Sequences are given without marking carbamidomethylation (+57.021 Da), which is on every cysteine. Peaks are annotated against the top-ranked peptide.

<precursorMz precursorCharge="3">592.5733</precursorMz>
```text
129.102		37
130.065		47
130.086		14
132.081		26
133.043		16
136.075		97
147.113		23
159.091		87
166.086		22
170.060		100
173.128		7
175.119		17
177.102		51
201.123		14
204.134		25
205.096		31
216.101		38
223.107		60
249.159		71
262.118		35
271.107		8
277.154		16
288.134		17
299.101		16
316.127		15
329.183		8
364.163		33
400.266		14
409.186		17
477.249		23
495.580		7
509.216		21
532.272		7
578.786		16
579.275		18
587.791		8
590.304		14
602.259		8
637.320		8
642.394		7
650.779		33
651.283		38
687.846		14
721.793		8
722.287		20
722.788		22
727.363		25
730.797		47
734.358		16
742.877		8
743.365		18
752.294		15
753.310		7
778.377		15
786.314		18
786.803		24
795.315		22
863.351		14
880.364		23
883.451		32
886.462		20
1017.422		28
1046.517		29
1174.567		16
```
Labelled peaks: 147.113 y1; 204.134 y2; 364.163 y3; 477.249 y4; 752.294 y6; 880.364 y7; 1017.422 y8; 509.216 y8++; 602.259 y9++; 650.779 y10++; 730.797 y11++; 795.315 y12++; 316.127 b2; 786.803 b11++; 129.102 y1-H2O; 130.086 y1-NH3; 721.793 y11-H2O++; 722.287 y11-NH3++; 786.314 y12-H2O++; 288.134 a2; 133.043 C(cam) immonium; 159.091 W immonium; 651.283 y10++ isotope; 722.788 y11-NH3++ isotope
Plausible peptides:
* WECPWHQCDICGK (0.99)
Modified residues: only the fixed ones | Calculated monoisotopic mass: 1774.7014 Da | Mass error: -1.9 ppm | Explained intensity: 38% | Source protein: Histone-lysine N-methyltransferase, H3 lysine-36 specific (NSD1, Q96L73) | Protein positions: 2157-2169 | Organism: Homo sapiens

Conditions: The sample was obtained from Homo sapiens. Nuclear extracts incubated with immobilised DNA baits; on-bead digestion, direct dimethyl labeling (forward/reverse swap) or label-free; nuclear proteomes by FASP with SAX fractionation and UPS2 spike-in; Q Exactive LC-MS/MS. Sample conditions: strain: K562; treatment: none (nuclear proteome); extract: nuclear extract, FASP digest; method: label-free, SAX fractionation; fraction: SAX pH 6. For digestion, trypsin was used. Frag. method: HCD.